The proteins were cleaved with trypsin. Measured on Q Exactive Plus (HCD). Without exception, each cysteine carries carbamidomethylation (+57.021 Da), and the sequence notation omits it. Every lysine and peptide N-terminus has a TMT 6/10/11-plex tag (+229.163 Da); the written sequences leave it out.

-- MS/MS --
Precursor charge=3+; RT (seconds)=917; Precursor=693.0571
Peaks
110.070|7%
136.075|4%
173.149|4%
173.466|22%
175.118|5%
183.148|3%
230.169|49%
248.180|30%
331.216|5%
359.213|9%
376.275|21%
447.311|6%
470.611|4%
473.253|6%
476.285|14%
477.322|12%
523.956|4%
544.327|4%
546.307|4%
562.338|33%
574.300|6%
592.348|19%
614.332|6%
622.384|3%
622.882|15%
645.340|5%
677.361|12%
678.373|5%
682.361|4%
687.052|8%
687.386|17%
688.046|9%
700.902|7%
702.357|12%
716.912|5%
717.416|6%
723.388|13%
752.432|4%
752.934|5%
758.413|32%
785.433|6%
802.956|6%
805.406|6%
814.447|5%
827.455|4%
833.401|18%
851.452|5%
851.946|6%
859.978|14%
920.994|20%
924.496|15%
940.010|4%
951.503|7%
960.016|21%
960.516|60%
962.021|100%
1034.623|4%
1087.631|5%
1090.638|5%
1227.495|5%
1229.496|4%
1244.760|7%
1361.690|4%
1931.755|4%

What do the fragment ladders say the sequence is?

Neutral mass 2076.149 Da (precursor m/z 693.0571, 3+).

y ions read from the C-terminal end; the starting point is water plus a proton (19.018):
y1 376.275: +357.257 = K(+229.16)
y ion 562.338: +186.063 = a gap consistent with W, or A + D, or E + G
y ion 677.361: +115.023 = a gap consistent with D
y ion 1034.623: +357.262 = K(+229.16)
y ion 1244.760: +210.137 = a gap consistent with L/I + P
From the end of the y ladder to the whole peptide (MH+): 832.40 = a gap, left open

b ladder, read from the N-terminal end, beginning with a proton (1.007):
b1 359.213: +358.206 = E with the terminal +229.16
b2 473.253: +114.040 = N
b3 574.300: +101.047 = T
b4 645.340: +71.040 = A
b5 702.357: +57.017 = G
b6 833.401: +131.044 = M

These singly charged ions give only part of the sequence: ENTAGM<gap 210.137>K<gap 115.023><gap 186.063>K.

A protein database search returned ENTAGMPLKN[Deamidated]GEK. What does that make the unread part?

The gap of 210.137 is PL, calculated 210.137.
The gap of 115.023 is N[Deamidated], calculated 115.027.
The gap of 186.063 is GE, calculated 186.064.
Whole peptide: calculated 2076.149 Da, measured 2076.149.

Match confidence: 0.99
Peak identities: {"whole tag": 230.17, "a1": 331.22, "b1": 359.21, "y1": 376.28, "b2": 473.25, "y3-H2O": 544.33, "a3": 546.31, "y3": 562.34, "b3": 574.30, "y7^2": 622.88, "b4": 645.34, "y4": 677.36, "p-H2O^3": 687.05, "p-NH3^3": 687.39, "b9^2": 700.90, "b5": 702.36, "y9^2": 716.91, "y9^2 M+1": 717.42, "y10^2": 752.43, "y10^2 M+1": 752.93, "b10^2": 758.41, "y11^2": 802.96, "a6": 805.41, "b6": 833.40, "b12^2": 851.45, "b12^2 M+1": 851.95, "y12^2": 859.98, "y5": 1034.62, "y7": 1244.76}